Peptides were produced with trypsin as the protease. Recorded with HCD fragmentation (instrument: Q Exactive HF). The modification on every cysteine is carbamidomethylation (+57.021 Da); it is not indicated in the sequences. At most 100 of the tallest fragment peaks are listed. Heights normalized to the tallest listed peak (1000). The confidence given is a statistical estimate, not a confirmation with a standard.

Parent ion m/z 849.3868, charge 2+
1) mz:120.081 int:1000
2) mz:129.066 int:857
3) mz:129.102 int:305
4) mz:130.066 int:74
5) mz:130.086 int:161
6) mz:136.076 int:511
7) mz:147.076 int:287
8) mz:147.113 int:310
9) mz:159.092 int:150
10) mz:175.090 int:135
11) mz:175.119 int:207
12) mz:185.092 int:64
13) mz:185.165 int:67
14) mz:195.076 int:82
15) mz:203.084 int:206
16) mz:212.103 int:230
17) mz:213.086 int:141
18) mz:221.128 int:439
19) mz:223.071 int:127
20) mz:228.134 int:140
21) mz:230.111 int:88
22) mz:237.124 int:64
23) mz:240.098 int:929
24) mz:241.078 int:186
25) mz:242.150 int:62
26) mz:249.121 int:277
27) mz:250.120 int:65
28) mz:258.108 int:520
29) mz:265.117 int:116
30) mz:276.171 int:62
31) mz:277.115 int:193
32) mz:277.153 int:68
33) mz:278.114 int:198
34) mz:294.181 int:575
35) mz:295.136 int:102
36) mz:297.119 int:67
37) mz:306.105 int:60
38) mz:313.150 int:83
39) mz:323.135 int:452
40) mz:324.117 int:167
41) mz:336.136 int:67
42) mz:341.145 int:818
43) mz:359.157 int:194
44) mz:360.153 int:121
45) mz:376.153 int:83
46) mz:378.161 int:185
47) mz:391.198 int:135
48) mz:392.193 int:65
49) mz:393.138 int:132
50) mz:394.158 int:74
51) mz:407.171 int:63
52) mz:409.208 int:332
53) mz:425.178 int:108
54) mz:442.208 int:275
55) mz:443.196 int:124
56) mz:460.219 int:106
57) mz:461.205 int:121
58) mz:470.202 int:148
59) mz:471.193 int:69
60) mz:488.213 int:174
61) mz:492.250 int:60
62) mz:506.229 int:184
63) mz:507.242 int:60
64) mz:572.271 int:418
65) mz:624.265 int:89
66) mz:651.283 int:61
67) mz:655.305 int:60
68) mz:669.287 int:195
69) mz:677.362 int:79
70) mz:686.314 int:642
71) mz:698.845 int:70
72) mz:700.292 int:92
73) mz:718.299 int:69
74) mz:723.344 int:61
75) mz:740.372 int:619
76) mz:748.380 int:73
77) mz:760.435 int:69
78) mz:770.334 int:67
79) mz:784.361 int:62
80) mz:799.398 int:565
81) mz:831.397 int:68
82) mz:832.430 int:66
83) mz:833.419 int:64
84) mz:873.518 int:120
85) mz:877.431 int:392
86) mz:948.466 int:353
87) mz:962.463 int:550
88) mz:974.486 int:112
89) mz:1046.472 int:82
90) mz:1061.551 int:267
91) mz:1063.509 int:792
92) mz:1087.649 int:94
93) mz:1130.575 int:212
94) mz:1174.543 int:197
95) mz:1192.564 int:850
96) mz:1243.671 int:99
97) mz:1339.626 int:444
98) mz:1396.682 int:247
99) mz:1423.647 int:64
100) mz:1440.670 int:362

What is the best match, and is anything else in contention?
EQTFETYLNYDFK
P(correct): 99%

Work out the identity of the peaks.
120.081,F immonium
129.102,y1-18
130.086,y1-17
136.076,Y immonium
147.113,y1
228.134,int(LN)
230.111,a2
237.124,int(TY-28)
240.098,b2-18
250.120,int(NY-28)
258.108,b2
265.117,int(TY)
276.171,y2-18
277.153,y2-17
278.114,int(NY)
294.181,y2
341.145,b3-18
359.157,b3
376.153,int(ETY-18)
391.198,y3-18
393.138,int(NYD)
394.158,int(ETY)
409.208,y3
488.213,b4-18
506.229,b4
507.242,int(ETYL)
572.271,y4
669.287,y5-17
686.314,y5
718.299,b6-18
799.398,y6
962.463,y7
1063.509,y8
1174.543,y9-18
1339.626,y10
1423.647,y11-17
1440.670,y11

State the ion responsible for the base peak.
Peak m/z 120.081 -> F immonium: the immonium ion of phenylalanine.

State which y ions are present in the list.
y1, y2, y3, y4, y5, y6, y7, y8, y10 and y11.

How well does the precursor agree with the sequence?
The calculated m/z comes out at 849.3883, for an error of -1.8 ppm.